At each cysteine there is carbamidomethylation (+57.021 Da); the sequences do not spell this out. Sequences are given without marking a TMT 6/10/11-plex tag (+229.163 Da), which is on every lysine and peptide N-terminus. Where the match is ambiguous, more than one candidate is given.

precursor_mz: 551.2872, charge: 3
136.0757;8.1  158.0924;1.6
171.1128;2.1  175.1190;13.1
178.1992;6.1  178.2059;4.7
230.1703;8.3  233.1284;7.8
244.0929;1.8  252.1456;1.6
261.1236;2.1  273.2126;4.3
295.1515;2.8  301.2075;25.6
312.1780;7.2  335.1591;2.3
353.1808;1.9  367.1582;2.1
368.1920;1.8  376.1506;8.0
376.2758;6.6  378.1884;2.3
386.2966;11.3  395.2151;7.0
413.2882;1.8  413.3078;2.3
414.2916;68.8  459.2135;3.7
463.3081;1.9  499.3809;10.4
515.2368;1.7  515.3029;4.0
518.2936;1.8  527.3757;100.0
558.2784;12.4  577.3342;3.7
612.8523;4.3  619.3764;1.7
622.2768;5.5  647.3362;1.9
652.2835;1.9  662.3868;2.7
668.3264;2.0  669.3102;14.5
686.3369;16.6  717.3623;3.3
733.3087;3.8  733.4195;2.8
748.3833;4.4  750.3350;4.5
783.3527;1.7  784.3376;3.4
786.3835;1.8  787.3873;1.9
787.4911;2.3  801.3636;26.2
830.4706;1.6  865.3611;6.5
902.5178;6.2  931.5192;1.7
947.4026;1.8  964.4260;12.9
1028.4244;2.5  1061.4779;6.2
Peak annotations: b3 at 527.38; b2 at 414.29; y6-CH4SO at 801.36; b1 at 301.21; y5-CH4SO at 686.34; y1 at 175.12; y7-CH4SO at 964.43; y4-CH4SO at 558.28; a2 at 386.30; a3 at 499.38; cleaved tag at 230.17; immonium Y at 136.08; int(PYD) at 376.15; int(PY-CO) at 233.13; y2 at 312.18; y3-CH4SO at 395.22; y6 at 865.36; y8-CH4SO at 1061.48; b6 at 902.52; y4 at 622.28; y5 at 750.34; a1 at 273.21; y5-NH3 at 733.31; y3 at 459.21; y2-NH3 at 295.15; y7 at 1028.42; b5 at 787.49; int(PY) at 261.12; y5-NH3^2+ at 367.16; int(DQ) at 244.09; y1-NH3 at 158.09
Assignment: ALLPYDQYM(+15.99)HR
Reliability: confident, 99%
Not ruled out: nothing close
Mods: oxidation on M9; Calculated monoisotopic mass: 1650.8391 Da; Matched intensity: 80%; Protein's organism: Mus musculus; Observed mass: 1650.840 Da; Termini: one end was not made by the enzyme; Residues the ladder does not order: none

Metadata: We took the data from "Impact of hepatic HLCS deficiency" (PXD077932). Material from Mus musculus was analysed. Recorded for this sample: run type: fraction series; material: liver; genotype: Hlcs floxed; time: 24 h fasted; tmt mix: eGFP-injected control and iCre-injected Hlcs liver knockout; fraction: 5. Peptides were generated by digestion with trypsin. Acquired on Orbitrap Fusion Lumos with HCD.